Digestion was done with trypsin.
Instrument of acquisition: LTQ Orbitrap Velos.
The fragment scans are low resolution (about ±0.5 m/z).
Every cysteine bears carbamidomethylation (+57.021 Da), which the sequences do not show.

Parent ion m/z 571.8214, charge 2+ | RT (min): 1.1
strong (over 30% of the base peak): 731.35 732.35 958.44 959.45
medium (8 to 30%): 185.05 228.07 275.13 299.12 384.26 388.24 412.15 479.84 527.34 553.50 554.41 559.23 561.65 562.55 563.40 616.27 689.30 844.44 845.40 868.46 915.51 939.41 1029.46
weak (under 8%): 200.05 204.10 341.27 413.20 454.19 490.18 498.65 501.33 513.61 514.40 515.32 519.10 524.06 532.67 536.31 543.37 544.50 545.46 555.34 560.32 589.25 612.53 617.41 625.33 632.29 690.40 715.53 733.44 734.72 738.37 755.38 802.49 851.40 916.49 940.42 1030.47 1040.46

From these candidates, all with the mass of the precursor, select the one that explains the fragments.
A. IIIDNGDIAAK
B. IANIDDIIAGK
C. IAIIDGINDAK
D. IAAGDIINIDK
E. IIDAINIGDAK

IANIDDIIAGK, candidate B. Matched ions (b and y): 3 for A, 18 for B, 9 for C, 6 for D and 5 for E.

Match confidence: near certain
Matched peaks: 185.05: b2, 204.10: y2, 275.13: y3, 299.12: b3, 384.26: a4, 388.24: y4, 412.15: b4, 413.20: b4 isotope, 479.84: y9++, 501.33: y5, 527.34: b5, 616.27: y6, 617.41: y6 isotope, 625.33: b6-NH3, 731.35: y7, 732.35: y7 isotope, 738.37: b7-NH3, 755.38: b7, 844.44: y8, 845.40: y8 isotope, 851.40: b8-NH3, 868.46: b8, 939.41: b9, 958.44: y9, 959.45: y9 isotope, 1029.46: y10, 1030.47: y10 isotope